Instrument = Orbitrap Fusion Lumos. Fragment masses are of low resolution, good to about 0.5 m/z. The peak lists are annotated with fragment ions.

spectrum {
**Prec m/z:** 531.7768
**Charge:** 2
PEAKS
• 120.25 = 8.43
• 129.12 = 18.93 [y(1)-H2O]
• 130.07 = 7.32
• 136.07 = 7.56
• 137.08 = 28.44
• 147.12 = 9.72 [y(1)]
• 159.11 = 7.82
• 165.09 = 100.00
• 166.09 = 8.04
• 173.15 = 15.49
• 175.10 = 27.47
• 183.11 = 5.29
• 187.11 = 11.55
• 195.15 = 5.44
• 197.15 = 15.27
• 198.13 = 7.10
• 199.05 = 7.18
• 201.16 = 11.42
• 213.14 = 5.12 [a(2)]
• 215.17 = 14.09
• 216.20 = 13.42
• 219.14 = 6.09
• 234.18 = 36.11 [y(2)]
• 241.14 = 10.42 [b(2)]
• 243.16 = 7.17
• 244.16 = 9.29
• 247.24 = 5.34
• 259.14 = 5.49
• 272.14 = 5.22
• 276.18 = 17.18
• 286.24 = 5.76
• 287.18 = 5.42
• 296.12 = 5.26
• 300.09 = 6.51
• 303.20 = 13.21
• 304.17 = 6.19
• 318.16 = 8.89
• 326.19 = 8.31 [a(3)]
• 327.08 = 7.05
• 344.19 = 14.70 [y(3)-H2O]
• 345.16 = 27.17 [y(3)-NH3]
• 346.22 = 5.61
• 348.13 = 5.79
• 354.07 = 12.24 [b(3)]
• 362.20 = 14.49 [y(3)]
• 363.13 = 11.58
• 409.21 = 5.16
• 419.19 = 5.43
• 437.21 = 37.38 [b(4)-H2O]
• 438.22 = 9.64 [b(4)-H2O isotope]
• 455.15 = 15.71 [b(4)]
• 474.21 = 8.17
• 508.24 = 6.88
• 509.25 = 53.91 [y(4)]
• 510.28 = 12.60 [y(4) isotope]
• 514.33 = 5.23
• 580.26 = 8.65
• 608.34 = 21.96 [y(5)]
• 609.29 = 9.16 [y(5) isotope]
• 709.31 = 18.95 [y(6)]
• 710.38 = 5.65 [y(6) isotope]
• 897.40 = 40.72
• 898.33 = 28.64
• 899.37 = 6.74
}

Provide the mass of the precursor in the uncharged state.
1061.539 Da, found by subtracting 1.00728 from the m/z and multiplying the difference by 2.

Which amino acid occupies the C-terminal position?
K, lysine.

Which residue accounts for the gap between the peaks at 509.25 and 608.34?
The spacing of 99.09 matches valine (V), whose residue mass is 99.07.

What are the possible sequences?
[Gln->pyro-Glu]-QELTVFQSK
Estimated probability: 99%

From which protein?
Talin-2 (Tln2, Q71LX4), residues 2067 to 2075.

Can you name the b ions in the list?
b2, b3 and b4.

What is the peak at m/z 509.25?
The ion observed at m/z 509.25 is y(4). It represents the last 4 residues (FQSK), charge 1+.

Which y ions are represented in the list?
y1, y2, y3, y4, y5 and y6.